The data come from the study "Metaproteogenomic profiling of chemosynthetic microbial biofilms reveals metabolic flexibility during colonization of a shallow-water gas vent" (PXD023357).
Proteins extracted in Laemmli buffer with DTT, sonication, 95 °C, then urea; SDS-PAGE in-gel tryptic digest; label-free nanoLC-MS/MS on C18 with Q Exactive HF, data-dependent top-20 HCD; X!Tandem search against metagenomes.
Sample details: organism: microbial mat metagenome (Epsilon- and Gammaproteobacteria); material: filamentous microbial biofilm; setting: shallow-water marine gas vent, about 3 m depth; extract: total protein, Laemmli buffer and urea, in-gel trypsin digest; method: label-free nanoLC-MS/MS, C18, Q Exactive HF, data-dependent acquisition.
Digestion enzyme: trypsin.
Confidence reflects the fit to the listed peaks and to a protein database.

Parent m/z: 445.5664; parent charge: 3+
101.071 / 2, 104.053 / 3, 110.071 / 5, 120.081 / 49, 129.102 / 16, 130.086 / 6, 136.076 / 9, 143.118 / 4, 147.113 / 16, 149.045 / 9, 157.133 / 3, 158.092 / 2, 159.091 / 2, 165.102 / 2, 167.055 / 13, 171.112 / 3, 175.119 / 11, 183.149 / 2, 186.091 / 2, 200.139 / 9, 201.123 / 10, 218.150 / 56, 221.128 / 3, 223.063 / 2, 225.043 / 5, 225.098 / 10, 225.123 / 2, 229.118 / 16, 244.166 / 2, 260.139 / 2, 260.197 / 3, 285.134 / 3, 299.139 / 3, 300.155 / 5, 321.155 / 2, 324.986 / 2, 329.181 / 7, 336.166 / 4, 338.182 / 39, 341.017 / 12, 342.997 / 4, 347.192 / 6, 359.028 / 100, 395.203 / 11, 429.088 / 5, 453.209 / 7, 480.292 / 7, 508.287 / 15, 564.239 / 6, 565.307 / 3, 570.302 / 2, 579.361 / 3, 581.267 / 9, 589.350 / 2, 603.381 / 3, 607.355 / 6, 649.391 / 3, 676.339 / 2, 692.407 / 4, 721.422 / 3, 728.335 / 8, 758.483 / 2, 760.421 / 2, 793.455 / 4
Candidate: SHLGIVFQDYR
Chance of being right: 99%
Modified residues: none; Chemical formula: C61H91N17O17; Calculated mass: 1333.6779 Da; Precursor mass error: -0.4 ppm; Matched intensity: 35%; Cleavages seen: 8 of 10; Order not fixed by the main ion series: S1-H2, D9-Y10
Ions assigned:
y1 +R: 175.119
y3 +DY: 453.209
y4 +Q: 581.267
y5 +F: 728.335
b2 +SH: 225.098
b3 +L: 338.182
b4 +G: 395.203
b5 +I: 508.287
b6 +V: 607.355
y1-NH3: 158.092
y2-NH3: 321.155
y4-NH3: 564.239
b6-H2O: 589.350
a5: 480.292
a6: 579.361
imm(Q): 101.071
imm(H): 110.071
imm(F): 120.081
imm(Y): 136.076